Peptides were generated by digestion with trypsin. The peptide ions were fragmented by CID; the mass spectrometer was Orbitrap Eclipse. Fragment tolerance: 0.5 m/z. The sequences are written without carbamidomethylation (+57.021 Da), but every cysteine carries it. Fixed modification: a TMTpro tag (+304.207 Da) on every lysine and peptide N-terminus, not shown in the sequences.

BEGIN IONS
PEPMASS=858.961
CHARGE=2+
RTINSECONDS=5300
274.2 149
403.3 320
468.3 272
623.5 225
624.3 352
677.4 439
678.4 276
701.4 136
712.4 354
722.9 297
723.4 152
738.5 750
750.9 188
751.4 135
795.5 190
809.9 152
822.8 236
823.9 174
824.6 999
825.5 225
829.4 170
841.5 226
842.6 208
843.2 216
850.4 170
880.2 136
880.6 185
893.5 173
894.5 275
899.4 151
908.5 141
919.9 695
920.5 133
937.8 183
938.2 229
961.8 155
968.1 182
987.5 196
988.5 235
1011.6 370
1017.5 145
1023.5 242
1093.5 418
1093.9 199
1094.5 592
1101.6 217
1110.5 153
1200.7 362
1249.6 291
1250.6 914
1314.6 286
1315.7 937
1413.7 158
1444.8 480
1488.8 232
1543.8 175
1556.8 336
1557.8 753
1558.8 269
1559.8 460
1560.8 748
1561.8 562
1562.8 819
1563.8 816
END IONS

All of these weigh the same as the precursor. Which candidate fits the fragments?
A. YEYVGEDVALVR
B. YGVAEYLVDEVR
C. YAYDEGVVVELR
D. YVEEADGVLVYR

Option B, YGVAEYLVDEVR.

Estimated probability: 0.99
Annotation: 274.2 = y2+, 403.3 = y3+, 893.5 = y7+, 1093.5 = y9+, 1249.6 = y11+, 468.3 = b1+, 624.3 = b3+, 824.6 = b5+, 987.5 = b6+, 1314.6 = b9+, 677.4 = b4-H2O+, 825.5 = b5+ M+1